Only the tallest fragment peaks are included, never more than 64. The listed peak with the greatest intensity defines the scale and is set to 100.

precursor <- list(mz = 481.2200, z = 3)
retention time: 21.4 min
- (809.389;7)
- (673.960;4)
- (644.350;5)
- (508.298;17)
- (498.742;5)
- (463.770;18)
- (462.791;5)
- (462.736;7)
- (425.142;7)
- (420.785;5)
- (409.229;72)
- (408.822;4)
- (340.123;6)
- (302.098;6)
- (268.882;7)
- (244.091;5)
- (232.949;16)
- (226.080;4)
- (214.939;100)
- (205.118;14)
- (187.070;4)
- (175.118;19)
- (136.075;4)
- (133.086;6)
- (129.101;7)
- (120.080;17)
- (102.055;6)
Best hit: ENNFQDGEVPHR [0.90]
Chemical formula: C60H88N20O22 | Error: -0.0 ppm | Intensity explained: 47% | Bonds covered: 5 of 11 | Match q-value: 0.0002 | Species: Saccharomyces cerevisiae | Observed mass: 1440.638 Da | Stretches of unproven order: E1-N2, N3-Q5, D6-E8, P10-H11
Fragment matches: {"175.118": "y1", "409.229": "y3", "205.118": "y3++", "508.298": "y4", "809.389": "y7", "244.091": "b2", "226.080": "b2-H2O", "340.123": "b3-H2O", "102.055": "a1", "187.070": "int(GE)", "302.098": "int(DGE)", "120.080": "Imm-F"}

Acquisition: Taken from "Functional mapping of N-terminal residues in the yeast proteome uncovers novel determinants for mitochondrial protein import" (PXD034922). Source organism: Saccharomyces cerevisiae. IgG affinity purification of protein A-tagged NAT subunits with ribosomes; overnight trypsin digestion; nanoLC C18 50 cm column, 98 min gradient; Q Exactive Plus, positive mode, Top20 data-dependent HCD. The sample: strain: BY4741; material: cells; genotype: ARD1-protein A tagged; treatment: bait Ard1p (NatA); extract: IgG affinity purification of translating ribosomes (sel-TRAP). The enzyme used for digestion was trypsin. MS2 fragmentation method: HCD.